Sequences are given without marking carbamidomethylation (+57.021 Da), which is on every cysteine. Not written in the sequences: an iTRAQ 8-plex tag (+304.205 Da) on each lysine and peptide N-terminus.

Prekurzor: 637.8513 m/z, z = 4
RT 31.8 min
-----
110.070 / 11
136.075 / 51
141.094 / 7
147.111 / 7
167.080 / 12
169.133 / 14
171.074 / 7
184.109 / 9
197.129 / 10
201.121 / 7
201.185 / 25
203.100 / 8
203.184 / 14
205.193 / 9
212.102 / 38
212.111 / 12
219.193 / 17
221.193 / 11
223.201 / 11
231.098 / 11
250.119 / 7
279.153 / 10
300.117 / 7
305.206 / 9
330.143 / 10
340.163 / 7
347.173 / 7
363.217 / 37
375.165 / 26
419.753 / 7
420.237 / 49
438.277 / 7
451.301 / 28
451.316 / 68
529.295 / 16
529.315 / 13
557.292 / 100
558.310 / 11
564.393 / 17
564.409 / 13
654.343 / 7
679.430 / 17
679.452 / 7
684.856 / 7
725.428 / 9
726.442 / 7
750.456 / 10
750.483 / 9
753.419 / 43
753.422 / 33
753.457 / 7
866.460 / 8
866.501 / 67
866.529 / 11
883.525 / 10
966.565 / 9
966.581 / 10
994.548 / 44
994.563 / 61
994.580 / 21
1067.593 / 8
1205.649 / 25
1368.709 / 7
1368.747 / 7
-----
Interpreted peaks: 451.316 (y1); 564.409 (y2); 679.430 (y3); 750.456 (y4); 1067.593 (y7); 420.237 (b1); 557.292 (b2); 279.153 (b2(2+)); 654.343 (b3); 753.419 (b4); 866.501 (b5); 994.563 (b6); 1205.649 (b8); 1368.709 (b9); 684.856 (b9(2+)); 529.295 (a2); 966.565 (a6); 169.133 (internal-PV-28); 197.129 (internal-PV); 201.121 (internal-LS); 203.100 (internal-TE-28); 212.102 (internal-PN); 231.098 (internal-TE); 375.165 (internal-PNY); 110.070 (Imm-H); 136.075 (Imm-Y)
ID: DHPVIQPNYLSTEADIK
Confidence in the match: secure
Other possibilities: none close
Precursor mass error: -1.3 ppm | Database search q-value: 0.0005 | From protein: Choline dehydrogenase (CHDH, A0ABI7ZAN6) | Position in protein: 474-490 | Organism: Felis catus | Observed mass: 2547.376 Da | Order taken from the database: P7-N8, S11-E13

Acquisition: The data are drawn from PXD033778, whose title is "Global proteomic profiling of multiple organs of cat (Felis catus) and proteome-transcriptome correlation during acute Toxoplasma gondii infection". Organism of origin: Felis catus. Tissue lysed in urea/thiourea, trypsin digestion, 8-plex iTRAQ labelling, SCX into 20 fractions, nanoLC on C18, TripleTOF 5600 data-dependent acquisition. Enzymatic digestion was performed using trypsin. Note that the instrument was TripleTOF 5600.